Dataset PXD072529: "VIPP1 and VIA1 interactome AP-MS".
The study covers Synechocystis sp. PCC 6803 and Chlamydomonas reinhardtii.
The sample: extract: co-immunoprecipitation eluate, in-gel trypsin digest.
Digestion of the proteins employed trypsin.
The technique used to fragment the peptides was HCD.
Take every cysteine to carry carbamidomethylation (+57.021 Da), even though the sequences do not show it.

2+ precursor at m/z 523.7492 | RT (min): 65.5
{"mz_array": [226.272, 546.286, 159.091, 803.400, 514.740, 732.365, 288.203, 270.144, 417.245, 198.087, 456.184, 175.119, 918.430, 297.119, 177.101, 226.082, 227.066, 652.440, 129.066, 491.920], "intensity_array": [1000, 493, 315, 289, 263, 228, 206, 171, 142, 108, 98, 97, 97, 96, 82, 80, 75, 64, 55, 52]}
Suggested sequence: QDAWEELR (very strong, 99%)
Formula: C45H67N13O16
Backbone bonds with an ion: 7 of 7
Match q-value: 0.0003
Organism: Chlamydomonas reinhardtii
Residues the ladder does not order: none
Ions assigned: {"159.091": "imm. W", "175.119": "y(1)", "226.082": "b(2)-H2O", "227.066": "b(2)-NH3", "288.203": "y(2)", "297.119": "b(3)-H2O", "417.245": "y(3)", "514.740": "parent-H2O²⁺", "546.286": "y(4)", "732.365": "y(5)", "803.400": "y(6)", "918.430": "y(7)"}